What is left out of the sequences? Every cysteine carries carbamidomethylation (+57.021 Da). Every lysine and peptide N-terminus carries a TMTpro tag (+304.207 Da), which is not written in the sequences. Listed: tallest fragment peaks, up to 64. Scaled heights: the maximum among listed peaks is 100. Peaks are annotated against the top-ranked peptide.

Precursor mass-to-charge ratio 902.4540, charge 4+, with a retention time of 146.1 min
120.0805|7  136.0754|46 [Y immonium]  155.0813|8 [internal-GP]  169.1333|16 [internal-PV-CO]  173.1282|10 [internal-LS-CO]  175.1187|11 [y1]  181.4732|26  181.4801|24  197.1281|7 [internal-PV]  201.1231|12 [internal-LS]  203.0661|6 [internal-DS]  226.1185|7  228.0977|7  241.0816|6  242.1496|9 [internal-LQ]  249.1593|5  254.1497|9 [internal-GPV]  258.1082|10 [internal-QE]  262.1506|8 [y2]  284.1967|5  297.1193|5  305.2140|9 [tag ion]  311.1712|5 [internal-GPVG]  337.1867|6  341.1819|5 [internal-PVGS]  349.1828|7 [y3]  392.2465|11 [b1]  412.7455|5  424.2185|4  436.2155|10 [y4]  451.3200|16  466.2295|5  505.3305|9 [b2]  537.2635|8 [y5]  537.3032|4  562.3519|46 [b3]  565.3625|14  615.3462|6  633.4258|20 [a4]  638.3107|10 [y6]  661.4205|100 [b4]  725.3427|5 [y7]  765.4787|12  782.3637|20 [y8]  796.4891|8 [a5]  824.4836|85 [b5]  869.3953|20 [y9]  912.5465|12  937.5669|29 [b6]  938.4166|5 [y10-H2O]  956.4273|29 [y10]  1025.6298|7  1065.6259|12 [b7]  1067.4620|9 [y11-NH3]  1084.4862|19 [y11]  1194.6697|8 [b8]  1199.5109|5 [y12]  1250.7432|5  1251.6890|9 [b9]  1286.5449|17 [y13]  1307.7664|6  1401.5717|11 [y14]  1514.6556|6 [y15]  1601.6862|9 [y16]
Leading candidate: SLGVYLQEGPVGSTLSLSLDSDQSSGSTTSSSR
Match confidence: 0.99
Calculated monoisotopic mass: 3605.7869 Da
Error: -0.0 ppm
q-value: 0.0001
Protein match: Myotubularin-related protein 5 (Sbf1, Q6ZPE2)
Protein positions: 1708-1740
Order not fixed by the main ion series: P10-L17

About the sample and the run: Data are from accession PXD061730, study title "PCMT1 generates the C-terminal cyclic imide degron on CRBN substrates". Organisms in this study: Homo sapiens and Mus musculus. Sample conditions: run type: fraction series; material: hippocampus; tmt channels: wild type and Crbn knockout mice (4 each); fraction: 14. The proteins had been digested by trypsin. Acquisition: HCD on Orbitrap Eclipse.